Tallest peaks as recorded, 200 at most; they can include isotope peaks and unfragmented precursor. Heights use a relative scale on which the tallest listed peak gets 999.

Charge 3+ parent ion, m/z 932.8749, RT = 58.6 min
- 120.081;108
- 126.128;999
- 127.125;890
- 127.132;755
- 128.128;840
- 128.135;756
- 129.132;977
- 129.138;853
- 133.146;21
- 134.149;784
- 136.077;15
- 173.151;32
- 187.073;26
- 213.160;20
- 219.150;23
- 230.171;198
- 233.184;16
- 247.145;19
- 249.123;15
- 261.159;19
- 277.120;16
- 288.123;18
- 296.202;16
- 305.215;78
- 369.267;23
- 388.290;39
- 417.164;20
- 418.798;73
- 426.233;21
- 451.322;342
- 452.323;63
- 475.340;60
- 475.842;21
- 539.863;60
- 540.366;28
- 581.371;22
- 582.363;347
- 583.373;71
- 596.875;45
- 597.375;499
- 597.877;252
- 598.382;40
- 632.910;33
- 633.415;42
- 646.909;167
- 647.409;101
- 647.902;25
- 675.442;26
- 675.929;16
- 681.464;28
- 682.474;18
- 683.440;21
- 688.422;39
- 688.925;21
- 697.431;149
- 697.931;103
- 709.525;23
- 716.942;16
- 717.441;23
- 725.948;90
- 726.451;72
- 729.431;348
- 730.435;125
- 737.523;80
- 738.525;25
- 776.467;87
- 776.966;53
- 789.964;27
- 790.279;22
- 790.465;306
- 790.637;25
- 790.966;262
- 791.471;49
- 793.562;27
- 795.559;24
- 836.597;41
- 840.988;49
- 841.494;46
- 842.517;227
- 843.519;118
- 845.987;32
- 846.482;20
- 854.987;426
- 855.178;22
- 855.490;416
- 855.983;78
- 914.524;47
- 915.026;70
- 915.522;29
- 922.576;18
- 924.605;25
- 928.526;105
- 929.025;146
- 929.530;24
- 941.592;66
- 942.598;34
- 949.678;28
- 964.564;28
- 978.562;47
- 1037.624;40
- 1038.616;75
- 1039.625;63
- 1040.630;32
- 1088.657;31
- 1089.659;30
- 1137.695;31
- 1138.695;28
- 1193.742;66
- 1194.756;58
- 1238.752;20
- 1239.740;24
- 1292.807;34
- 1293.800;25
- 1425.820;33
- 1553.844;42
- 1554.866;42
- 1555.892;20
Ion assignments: y1 = 451.322, y2 = 582.363, y3 = 729.431, y4 = 842.517, y5 = 941.592, y6 = 1088.657, b1 = 737.523, b1²⁺ = 369.267, b2 = 836.597, b2²⁺ = 418.798, b3 = 949.678, b3²⁺ = 475.340, b4²⁺ = 539.863, b5 = 1193.742, b5²⁺ = 597.375, b6 = 1292.807, b6²⁺ = 646.909, b7²⁺ = 697.431, b8²⁺ = 725.948, b9²⁺ = 790.465, b10²⁺ = 854.987, b11²⁺ = 928.526, b7-H2O²⁺ = 688.422, b8-H2O²⁺ = 716.942, b8-NH3²⁺ = 717.441, b10-H2O²⁺ = 845.987, a1 = 709.525, int(GE) = 187.073, int(VL) = 213.160, int(FV-CO) = 219.150, int(FV) = 247.145, int(EF-CO) = 249.123, int(LF) = 261.159, int(EF) = 277.120, int(TGE) = 288.123, int(TGEE) = 417.164, immonium F = 120.081, intact tag = 305.215, tag reporter = 126.128, tag reporter = 127.125, tag reporter = 127.132, tag reporter = 128.128, tag reporter = 128.135, tag reporter = 129.132, tag reporter = 129.138, tag reporter = 133.146, tag reporter = 134.149, y1 13C = 452.323, b3²⁺ 13C = 475.842, b4²⁺ 13C = 540.366, b5²⁺ 13C = 597.877, b5²⁺ 13C2 = 598.382, b6²⁺ 13C = 647.409, b7-H2O²⁺ 13C = 688.925, b7²⁺ 13C = 697.931, b8²⁺ 13C = 726.451, y3 13C = 730.435, b1 13C = 738.525, b9²⁺ 13C = 790.966, b9²⁺ 13C2 = 791.471, y4 13C = 843.519, b10-H2O²⁺ 13C = 846.482, b10²⁺ 13C = 855.490, b10²⁺ 13C2 = 855.983, b11²⁺ 13C = 929.025, b11²⁺ 13C2 = 929.530, y5 13C = 942.598, y6 13C = 1089.659, b6 13C = 1293.800
Peptide: [TMTpro]-K[TMTpro]VLEDVTGEEFVLFMK[TMTpro] (high)
Modifications: a TMTpro tag on the N-terminus, a TMTpro tag on K1 and a TMTpro tag on K16
Calculated mass: 2795.5965 Da
Precursor mass error: +2.3 ppm
Intensity explained: 88%
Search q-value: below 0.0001
Protein match: Apoptosis inhibitor 5 (Api5, O35841)

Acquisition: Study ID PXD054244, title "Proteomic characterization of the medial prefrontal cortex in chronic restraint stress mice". The biological material was derived from Mus musculus. The peptides come from proteins digested with trypsin. Spectrometer: Orbitrap Fusion Lumos.